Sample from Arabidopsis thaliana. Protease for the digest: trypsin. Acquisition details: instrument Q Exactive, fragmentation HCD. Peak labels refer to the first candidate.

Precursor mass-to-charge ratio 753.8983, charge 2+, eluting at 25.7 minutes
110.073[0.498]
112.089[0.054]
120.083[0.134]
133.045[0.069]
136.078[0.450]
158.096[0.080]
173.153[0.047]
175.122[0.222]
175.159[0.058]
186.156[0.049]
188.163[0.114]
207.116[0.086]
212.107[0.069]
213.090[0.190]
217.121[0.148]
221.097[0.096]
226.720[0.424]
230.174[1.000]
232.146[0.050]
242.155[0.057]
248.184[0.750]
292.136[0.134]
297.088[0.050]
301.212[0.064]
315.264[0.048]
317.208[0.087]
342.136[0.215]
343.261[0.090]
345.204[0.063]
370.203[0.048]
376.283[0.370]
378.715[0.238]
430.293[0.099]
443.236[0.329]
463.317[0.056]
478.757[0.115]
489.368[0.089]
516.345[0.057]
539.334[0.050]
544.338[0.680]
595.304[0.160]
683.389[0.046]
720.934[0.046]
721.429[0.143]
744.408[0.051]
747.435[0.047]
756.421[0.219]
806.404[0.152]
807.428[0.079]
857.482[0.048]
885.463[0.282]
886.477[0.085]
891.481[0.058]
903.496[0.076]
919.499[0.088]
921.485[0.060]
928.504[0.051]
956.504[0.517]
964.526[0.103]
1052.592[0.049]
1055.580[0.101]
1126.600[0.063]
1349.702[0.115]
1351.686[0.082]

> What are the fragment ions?
ion	m/z
b1 +[TMT6plex]-S	317.208
b2 +I	430.293
b3 +N	544.338
b5 +PD	756.421
b6 +E	885.463
b7 +A	956.504
b8 +V	1055.580
a3	516.345
a6	857.482
a7	928.504
internal-AVA	242.155
internal-AYG	292.136
internal-PDE	342.136
Y immonium	136.078
tag ion	230.174
b6 isotope	886.477

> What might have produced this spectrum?
1. [TMT6plex]-SINPDEAVAYGAA, probability 0.99

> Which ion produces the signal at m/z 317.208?
That's b1 at m/z 317.208, in other words the first residue (S), charge 1+.

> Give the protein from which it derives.
Heat shock 70 kDa protein 3 (HSP70-3, O65719), residues 368 to 380 (other genes whose proteins hold it: 11).

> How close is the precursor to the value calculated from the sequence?
+17.0 ppm, based on a calculated m/z of 753.8855.

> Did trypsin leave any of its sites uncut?
No missed cleavages.